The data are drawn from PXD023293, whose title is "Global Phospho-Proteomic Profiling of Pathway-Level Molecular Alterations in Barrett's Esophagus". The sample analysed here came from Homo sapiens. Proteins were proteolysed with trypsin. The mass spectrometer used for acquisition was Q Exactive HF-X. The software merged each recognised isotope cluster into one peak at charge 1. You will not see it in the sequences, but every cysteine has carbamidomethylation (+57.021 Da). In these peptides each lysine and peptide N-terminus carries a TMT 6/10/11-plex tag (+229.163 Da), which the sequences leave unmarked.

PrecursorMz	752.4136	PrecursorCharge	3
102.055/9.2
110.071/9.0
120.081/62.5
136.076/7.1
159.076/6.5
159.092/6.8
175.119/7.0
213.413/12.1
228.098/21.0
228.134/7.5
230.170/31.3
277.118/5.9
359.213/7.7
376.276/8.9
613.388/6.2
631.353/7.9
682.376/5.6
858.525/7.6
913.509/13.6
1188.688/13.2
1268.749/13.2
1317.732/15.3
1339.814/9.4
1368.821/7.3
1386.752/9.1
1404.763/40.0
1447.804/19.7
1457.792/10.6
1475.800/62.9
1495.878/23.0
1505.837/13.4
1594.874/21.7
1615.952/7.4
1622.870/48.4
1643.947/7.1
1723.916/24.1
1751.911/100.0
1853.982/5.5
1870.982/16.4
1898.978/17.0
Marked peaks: cleaved tag = 230.17, b7 = 913.51, immonium E = 102.06, y6 = 631.35, y1 = 175.12, immonium W = 159.09, b4 = 613.39
Proposed sequence: QLAAGWGPCEVLLSNALAR, probability 60%; alternatively none of these, probability 40%
Observed mass: 2254.219 Da